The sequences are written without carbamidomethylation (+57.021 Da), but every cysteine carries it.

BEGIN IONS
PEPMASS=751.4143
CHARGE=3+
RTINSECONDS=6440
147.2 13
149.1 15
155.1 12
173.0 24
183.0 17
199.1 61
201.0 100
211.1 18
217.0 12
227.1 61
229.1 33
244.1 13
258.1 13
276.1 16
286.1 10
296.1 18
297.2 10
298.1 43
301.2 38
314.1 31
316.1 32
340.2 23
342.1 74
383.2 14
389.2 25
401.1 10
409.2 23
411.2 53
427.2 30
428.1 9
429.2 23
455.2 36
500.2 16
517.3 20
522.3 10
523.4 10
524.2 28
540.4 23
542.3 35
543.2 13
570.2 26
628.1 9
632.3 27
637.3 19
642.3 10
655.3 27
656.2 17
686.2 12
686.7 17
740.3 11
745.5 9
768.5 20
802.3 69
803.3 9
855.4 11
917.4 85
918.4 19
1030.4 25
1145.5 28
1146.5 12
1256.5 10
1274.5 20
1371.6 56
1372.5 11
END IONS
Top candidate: DLSLLILLPEDIDGLDQLEK (prob. 0.99)
Modified residues: none | Molecular formula: C101H170N22O35 | Precursor mass error: +0.5 ppm | Matched intensity: 56% | Residues the ladder does not order: D1-L2, G14-L15
Identified fragments: y1 = 147.2 | a2 = 201.0 | b2-H2O = 211.1 | b2 = 229.1 | y2-H2O = 258.1 | y2 = 276.1 | b3-H2O = 298.1 | b3 = 316.1 | y3 = 389.2 | b4-H2O = 411.2 | b4 = 429.2 | y4-NH3 = 500.2 | y4 = 517.3 | b5-H2O = 524.2 | b5 = 542.3 | b5 isotope = 543.2 | y5 = 632.3 | b6 = 655.3 | y12(2+) = 686.7 | b7 = 768.5 | y7 = 802.3 | y7 isotope = 803.3 | y8 = 917.4 | y8 isotope = 918.4 | y9 = 1030.4 | y10 = 1145.5 | y10 isotope = 1146.5 | y11 = 1274.5 | y12 = 1371.6 | y12 isotope = 1372.5

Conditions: Digestion of the proteins employed trypsin. Note that fragmentation was by HCD. The fragment scans are low resolution (about ±0.5 m/z).